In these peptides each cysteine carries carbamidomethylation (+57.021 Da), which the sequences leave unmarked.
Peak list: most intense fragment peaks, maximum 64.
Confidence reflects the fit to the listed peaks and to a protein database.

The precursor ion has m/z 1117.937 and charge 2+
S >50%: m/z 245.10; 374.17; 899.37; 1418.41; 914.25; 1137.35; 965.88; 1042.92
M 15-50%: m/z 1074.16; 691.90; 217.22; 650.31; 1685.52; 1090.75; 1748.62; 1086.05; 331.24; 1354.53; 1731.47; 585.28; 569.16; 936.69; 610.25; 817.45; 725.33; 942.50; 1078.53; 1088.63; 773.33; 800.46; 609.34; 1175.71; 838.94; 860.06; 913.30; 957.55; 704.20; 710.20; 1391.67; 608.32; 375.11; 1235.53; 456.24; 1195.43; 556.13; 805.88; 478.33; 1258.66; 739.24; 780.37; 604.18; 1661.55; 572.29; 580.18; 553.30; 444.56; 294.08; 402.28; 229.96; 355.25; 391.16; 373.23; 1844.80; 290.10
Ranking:
- MIEISNECMNVCEM[+15.9949]GMDR: 90%
- MIEISNECMNVCEMGM[+15.9949]DR: 5%
Same sequence; the site is what is uncertain.
Mods: oxidation on M14
Formula: C85H143N25O33S6
Calculated mass: 2233.8604 Da
Matched intensity: 26%
Bond coverage: 8 of 17
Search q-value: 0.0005
Organism: Danio rerio
Order not shown by the fragments: M1-I2, N6-E7, C8-V11, C12-M14, G15-M16, D17-R18
Fragment matches (top candidate):
217.22	a(2)
245.10	b(2)
290.10	y(2)
374.17	b(3)
375.11	b(3) iso1
478.33	y(4)
556.13	b(5)-H2O
710.20	y(11)++
817.45	b(7)
914.25	y(7)
1418.41	y(11)
1661.55	y(13)
1748.62	y(14)

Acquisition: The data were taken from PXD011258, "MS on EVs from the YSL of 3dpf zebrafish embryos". Sampled organism(s): Danio rerio. Recorded for this sample: material: extracellular vesicles. Protease for the digest: trypsin. Measured on LTQ Orbitrap (HCD). Expect fragment mass errors of up to 0.5 m/z.